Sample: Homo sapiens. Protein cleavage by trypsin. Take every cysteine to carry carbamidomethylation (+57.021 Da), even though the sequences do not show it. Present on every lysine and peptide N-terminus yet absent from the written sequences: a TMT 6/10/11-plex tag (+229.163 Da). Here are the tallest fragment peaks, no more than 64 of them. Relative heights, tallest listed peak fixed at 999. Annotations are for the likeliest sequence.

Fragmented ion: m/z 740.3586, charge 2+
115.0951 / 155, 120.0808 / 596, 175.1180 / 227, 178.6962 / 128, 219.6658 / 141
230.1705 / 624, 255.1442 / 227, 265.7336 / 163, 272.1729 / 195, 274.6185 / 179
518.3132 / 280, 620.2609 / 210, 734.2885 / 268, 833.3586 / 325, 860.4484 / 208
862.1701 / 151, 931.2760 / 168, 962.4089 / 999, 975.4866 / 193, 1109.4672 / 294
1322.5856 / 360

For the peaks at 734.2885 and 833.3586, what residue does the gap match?
The step is 99.0701; valine (V) has residue mass 99.0684 and matches it.

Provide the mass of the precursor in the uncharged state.
1478.703 Da, where the mass equals 2 times (m/z − 1.00728).

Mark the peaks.
120.0808: Imm-F, 175.1180: y1, 230.1705: intact tag, 255.1442: y2-NH3, 272.1729: y2, 518.3132: y4, 620.2609: b3, 734.2885: b4, 833.3586: b5, 860.4484: y7, 962.4089: b6, 975.4866: y8, 1109.4672: b7

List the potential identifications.
CDDNVEFVPR
Confidence in the match: 99%

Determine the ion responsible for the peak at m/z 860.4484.
The peak at m/z 860.4484 belongs to y7, i.e. the last 7 residues (NVEFVPR), charge 1+.